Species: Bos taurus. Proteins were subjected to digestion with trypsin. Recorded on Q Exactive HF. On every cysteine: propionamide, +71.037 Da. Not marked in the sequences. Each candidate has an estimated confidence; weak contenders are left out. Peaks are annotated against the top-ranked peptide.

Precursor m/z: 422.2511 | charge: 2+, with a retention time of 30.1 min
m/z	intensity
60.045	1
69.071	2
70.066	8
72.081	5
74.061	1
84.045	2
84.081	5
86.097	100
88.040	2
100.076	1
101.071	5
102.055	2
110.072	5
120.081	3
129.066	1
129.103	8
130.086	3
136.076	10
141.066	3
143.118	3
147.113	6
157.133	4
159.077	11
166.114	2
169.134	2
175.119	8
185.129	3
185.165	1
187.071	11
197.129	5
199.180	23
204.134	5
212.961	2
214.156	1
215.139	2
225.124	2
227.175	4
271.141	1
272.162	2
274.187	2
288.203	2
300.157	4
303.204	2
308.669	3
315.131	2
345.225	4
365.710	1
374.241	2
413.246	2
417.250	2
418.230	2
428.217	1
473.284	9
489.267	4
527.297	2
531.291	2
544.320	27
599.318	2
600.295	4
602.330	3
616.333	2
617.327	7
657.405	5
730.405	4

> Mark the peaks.
147.113 [y1], 204.134 [y2], 303.204 [y3], 374.241 [y4], 489.267 [y5], 617.327 [y6], 730.405 [y7], 365.710 [y7²⁺], 227.175 [b2], 129.103 [y1-H2O], 130.086 [y1-NH3], 599.318 [y6-H2O], 600.295 [y6-NH3], 300.157 [y6-H2O²⁺], 199.180 [a2], 413.246 [precursor-H2O²⁺], 315.131 [int(QDA)], 428.217 [int(LQDA)], 72.081 [immonium V], 84.045 [immonium Q-NH3], 84.081 [immonium K-NH3], 86.097 [immonium L/I], 88.040 [immonium D], 101.071 [immonium Q]

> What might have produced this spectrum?
ILQDAVGK
Confidence in the match: near certain
Runners-up: none
Another precursor seems to contribute: DAIAQAVR (2+), giving 175.119 [y1], 187.071 [b2], 274.187 [y2], 345.225 [y3], 473.284 [y4], 544.320 [y5], 657.405 [y6]